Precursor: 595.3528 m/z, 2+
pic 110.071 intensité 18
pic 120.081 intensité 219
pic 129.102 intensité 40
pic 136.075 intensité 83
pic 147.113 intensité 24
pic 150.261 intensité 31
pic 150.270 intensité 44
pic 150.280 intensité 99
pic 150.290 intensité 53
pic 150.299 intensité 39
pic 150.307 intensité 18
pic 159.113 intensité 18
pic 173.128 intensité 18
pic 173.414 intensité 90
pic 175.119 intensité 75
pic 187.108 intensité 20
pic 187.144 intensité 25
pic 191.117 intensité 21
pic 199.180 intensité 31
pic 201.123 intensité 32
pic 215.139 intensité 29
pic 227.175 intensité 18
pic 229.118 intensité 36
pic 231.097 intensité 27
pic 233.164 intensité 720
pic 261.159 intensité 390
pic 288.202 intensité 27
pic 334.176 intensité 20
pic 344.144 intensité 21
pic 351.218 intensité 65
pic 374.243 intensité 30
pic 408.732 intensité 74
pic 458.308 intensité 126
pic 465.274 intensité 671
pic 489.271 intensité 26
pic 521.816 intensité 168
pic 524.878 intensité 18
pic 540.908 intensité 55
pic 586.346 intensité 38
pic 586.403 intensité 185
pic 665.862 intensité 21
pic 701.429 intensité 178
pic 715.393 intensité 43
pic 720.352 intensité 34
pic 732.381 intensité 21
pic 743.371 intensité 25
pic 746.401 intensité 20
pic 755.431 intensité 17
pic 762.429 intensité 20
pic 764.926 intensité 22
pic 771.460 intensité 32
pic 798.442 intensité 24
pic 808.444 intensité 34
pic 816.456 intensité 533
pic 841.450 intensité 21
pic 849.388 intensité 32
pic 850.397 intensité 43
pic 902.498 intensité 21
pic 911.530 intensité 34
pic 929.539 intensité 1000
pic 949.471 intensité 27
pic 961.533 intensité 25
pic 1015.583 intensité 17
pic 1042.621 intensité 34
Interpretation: FLEVAQITLR
Confidence in the match: high
Theoretical neutral mass: 1188.6867 Da | Precursor mass error: +3.7 ppm | Explained intensity: 63% | Bonds covered: 5 of 9 | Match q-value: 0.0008 | Organism: Homo sapiens | Precursor neutral mass: 1188.691 Da | Order not shown by the fragments: E3-V4, A5-T8
Interpreted peaks:
120.081,Imm-F
175.119,y1
187.144,int IT-CO
201.123,int EV-CO
215.139,int IT
229.118,int EV
233.164,a2
261.159,b2
288.202,y2
351.218,y6++
465.274,y8++
489.271,b4
521.816,y9++
586.346,p-H2O++
701.429,y6
902.498,b8
911.530,y8-H2O
929.539,y8
1015.583,b9
1042.621,y9

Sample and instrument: Species: Homo sapiens. The digest was prepared with trypsin. Peptides were fragmented with HCD and the spectra were recorded on Orbitrap Fusion.